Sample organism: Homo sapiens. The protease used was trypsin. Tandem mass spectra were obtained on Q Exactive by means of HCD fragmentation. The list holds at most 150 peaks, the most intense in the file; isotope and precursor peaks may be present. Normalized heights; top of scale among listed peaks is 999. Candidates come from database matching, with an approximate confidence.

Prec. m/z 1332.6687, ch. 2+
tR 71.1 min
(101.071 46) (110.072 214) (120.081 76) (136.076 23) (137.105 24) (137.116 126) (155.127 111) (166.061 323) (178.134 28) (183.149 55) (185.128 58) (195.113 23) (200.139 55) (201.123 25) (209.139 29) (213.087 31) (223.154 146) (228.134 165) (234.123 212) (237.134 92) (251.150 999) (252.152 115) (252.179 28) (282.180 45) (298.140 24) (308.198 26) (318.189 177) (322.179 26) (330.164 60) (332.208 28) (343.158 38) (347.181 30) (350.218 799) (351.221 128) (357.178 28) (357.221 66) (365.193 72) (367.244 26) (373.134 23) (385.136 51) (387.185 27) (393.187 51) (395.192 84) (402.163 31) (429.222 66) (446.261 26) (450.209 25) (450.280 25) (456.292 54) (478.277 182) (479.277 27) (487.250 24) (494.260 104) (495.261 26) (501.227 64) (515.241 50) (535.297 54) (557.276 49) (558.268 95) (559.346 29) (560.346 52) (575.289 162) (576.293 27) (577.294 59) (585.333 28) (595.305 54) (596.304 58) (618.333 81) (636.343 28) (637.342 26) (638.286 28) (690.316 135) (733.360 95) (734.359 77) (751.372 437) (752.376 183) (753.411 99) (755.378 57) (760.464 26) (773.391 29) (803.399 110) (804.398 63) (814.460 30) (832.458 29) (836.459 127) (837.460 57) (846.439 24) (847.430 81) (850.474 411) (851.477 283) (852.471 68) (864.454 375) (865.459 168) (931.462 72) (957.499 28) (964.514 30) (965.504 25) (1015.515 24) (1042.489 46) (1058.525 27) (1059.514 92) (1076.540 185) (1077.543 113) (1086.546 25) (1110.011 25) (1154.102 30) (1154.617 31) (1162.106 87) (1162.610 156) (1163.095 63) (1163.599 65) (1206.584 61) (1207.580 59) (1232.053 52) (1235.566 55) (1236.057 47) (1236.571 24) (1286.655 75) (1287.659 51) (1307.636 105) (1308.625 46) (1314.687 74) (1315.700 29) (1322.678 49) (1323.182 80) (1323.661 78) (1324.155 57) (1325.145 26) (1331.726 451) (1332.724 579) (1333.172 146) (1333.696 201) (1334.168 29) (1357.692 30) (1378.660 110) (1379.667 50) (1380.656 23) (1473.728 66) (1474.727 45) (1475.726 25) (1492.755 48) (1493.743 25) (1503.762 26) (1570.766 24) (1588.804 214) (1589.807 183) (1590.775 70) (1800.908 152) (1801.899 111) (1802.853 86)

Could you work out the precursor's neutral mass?
It is 2663.323 Da, since (m/z − 1.00728) × 2 gives that value.

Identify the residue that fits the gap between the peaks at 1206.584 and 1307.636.
The spacing comes out at 101.052. That corresponds to threonine (T), residue mass 101.048.

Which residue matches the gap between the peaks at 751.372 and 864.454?
The peaks are 113.082 apart, matching leucine or isoleucine (L/I) with residue mass 113.084.

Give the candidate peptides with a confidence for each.
IHVQGTDLPDPIATFQQLDQEYK(+8.01)
Confidence: 99%
Alternative assignments: none in contention

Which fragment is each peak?
101.071,Imm-Q
110.072,Imm-H
120.081,Imm-F
136.076,Imm-Y
137.116,y1-H2O
155.127,y1
185.128,int. IA
200.139,int. VQ-CO
209.139,int. HV-CO
213.087,int. PD
223.154,a2
228.134,int. VQ
237.134,int. HV
251.150,b2
252.152,b2 isotope
282.180,int. PIA
318.189,y2
330.164,int. TDL
332.208,b3-H2O
350.218,b3
351.221,b3 isotope
357.178,int. QLD
365.193,int. HVQ
373.134,int. DQE
387.185,int. GTDL
402.163,int. QGTD
429.222,y3-H2O
450.280,a4
478.277,b4
479.277,b4 isotope
494.260,int. PDPIA
495.261,int. PDPIA isotope
535.297,b5
557.276,y4-H2O
558.268,y4-NH3
575.289,y4
576.293,y4 isotope
595.305,int. PDPIAT
618.333,b6-H2O
636.343,b6
690.316,y5
733.360,b7-H2O
734.359,b7-H2O isotope
751.372,b7
752.376,b7 isotope
803.399,y6
804.398,y6 isotope
836.459,a8
837.460,a8 isotope
846.439,b8-H2O
847.430,b8-NH3
864.454,b8
865.459,b8 isotope
931.462,y7
1042.489,y8-NH3
1058.525,b10-H2O
1059.514,y8
1076.540,b10
1077.543,b10 isotope
1206.584,y9
1207.580,y9 isotope
1286.655,b12
1287.659,b12 isotope
1307.636,y10
1323.661,precursor-H2O++
1324.155,precursor-H2O++ isotope
1357.692,b13
1378.660,y11
1379.667,y11 isotope
1473.728,y12-H2O
1474.727,y12-H2O isotope
1475.726,y12-H2O 2nd isotope
1588.804,y13
1589.807,y13 isotope

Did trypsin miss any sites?
No.

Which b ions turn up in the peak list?
b2, b3, b4, b5, b6, b7, b8, b10, b12 and b13.